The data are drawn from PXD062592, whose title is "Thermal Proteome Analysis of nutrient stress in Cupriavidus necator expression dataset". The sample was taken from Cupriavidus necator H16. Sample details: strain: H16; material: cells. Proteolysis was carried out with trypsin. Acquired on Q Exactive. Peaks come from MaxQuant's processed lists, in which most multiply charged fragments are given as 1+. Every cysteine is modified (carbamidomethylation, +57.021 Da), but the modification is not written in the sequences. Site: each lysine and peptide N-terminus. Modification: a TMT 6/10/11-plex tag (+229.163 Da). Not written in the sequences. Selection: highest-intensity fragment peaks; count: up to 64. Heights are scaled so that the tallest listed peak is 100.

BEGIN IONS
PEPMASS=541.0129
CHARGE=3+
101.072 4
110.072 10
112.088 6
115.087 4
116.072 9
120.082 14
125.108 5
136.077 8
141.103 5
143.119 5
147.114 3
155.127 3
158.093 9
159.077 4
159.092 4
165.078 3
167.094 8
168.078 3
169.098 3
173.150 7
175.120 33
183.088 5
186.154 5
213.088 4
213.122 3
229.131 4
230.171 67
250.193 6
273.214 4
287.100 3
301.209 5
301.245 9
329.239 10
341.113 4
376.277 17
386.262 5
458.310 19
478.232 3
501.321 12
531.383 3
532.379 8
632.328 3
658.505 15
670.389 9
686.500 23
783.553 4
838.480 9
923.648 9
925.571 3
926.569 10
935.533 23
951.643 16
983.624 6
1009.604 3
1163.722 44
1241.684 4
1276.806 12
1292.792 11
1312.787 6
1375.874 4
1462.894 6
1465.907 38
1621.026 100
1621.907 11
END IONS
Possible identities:
- VKPPAPDLVAR, 99%
Calculated monoisotopic mass: 1620.0129 Da; Precursor mass error: +2.5 ppm; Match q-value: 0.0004; From protein: Glucose/sorbosone dehydrogenase (H16_B0572, Q0K3Q5); Protein positions: 322-332; Protein's organism: Cupriavidus necator; Order not fixed by the main ion series: P4-A5, P6-D7
Identified fragments: 175.120 y1; 458.310 y4; 670.389 y6; 838.480 y8; 935.533 y9; 1292.792 y10; 329.239 b1; 686.500 b2; 783.553 b3; 951.643 b5; 1163.722 b7; 1276.806 b8; 1375.874 b9; 158.093 y1-NH3; 229.131 y2-NH3; 301.245 a1; 658.505 a2; 923.648 a5; 1621.026 precursor; 478.232 int(PPAPD); 112.088 imm(R-NH3); 230.171 tag ion